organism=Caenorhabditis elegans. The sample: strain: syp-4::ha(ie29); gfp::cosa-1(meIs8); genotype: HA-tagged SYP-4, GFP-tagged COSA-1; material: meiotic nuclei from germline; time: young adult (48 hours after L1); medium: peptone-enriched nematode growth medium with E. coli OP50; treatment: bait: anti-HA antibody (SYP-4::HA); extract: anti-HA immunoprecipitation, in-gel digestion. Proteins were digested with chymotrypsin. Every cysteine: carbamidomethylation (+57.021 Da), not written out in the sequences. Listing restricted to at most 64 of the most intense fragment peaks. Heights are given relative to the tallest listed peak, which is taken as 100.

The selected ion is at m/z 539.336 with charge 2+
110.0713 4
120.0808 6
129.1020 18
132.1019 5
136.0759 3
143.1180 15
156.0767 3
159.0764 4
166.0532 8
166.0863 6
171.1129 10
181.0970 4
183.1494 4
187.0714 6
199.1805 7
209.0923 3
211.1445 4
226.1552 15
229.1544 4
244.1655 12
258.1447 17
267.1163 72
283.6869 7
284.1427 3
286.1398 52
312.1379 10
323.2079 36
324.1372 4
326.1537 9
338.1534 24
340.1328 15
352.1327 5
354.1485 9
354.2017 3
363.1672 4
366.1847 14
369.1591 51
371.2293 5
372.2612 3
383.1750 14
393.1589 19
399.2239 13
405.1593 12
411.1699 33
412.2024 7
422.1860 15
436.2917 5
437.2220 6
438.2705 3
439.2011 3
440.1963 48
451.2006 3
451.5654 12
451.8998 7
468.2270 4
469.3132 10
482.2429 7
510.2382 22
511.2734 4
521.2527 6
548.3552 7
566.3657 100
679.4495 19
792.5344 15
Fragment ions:
ion	m/z
y2 +PK	244.17
y3 +K	372.26
y4 +P	469.31
y5 +P	566.37
y5++	283.69
y6 +L	679.45
y7 +I	792.53
b3 +DGI	286.14
b4 +I	399.22
y1-H2O	129.10
y2-H2O	226.16
a3	258.14
a4	371.23
int PPK	323.21
int LPPK	436.29
Ranked matches:
  DGIILPPKPK (prob. 99%)
Calculated monoisotopic mass: 1076.6594 Da | Intensity explained: 37% | Bond coverage: 6 of 9 | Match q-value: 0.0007 | Peptide ends: one end was not made by the enzyme